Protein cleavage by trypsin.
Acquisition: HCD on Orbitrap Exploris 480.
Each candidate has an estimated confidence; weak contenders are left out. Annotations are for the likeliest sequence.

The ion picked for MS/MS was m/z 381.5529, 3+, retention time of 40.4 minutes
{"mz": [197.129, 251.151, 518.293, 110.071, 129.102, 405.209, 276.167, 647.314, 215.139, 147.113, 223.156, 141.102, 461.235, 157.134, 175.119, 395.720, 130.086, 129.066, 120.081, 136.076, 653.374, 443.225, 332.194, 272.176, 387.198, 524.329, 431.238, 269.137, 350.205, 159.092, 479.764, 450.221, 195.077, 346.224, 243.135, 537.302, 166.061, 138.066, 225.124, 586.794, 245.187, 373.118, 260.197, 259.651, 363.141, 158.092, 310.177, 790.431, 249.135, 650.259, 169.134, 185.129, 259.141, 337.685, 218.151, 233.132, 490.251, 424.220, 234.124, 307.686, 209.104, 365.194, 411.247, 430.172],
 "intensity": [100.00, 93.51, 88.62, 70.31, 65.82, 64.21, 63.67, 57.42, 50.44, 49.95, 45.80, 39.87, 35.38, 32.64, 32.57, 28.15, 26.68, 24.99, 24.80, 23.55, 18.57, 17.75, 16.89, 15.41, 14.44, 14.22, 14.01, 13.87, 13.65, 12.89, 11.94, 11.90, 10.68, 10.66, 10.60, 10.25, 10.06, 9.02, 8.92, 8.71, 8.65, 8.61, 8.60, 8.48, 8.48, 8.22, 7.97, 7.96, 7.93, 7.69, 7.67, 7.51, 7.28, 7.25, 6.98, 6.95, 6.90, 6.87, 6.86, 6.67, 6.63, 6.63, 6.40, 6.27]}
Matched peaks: imm H = 110.071, a2 = 157.134, y1-NH3 = 158.092, y1 = 175.119, b2 = 185.129, y6²⁺ = 395.720, y3 = 411.247, y7²⁺ = 431.238, y8²⁺ = 479.764, y4 = 524.329, y5 = 653.374, y6 = 790.431
Candidate peptides: {"ALPAHELVHR": "95%"}
Mods: none | Molecular formula: C51H83N17O13 | Precursor mass error: +1.1 ppm | Intensity explained: 17% | Backbone bonds with an ion: 7 of 9 | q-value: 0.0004 | Order not shown by the fragments: A1-L2, V8-H9